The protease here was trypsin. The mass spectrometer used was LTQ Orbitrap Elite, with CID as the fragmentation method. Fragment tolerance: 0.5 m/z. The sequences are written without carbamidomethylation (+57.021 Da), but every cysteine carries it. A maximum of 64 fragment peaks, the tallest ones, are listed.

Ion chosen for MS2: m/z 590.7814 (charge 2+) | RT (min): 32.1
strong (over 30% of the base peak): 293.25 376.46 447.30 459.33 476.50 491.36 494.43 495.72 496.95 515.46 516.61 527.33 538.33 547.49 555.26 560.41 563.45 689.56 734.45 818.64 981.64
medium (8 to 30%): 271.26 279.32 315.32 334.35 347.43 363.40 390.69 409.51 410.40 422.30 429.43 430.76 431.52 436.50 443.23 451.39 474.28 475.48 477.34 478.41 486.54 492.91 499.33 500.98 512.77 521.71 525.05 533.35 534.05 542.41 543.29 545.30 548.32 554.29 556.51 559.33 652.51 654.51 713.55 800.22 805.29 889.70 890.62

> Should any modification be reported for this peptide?
Negative.

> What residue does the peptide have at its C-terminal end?
S, serine.

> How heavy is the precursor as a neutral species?
(m/z − 1.00728) × 2 = 1179.548 Da.

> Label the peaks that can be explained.
376.46 -> y3 +NRS | 447.30 -> y4 +A | 560.41 -> y5 +I | 689.56 -> y6 +E | 818.64 -> y7 +E | 981.64 -> y8 +Y | 491.36 -> y8^2+ | 363.40 -> b3 +AQY | 734.45 -> b6 +EEI | 429.43 -> y4-H2O | 474.28 -> b4-H2O

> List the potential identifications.
AQYEEIANRS 0.99

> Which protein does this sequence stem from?
Keratin, type II cytoskeletal 5 (KRT5, P13647, Homo sapiens), residues 344 to 353.

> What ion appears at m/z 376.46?
m/z 376.46 = y3; the last 3 residues (NRS), charge 1+.

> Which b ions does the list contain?
b3 and b6.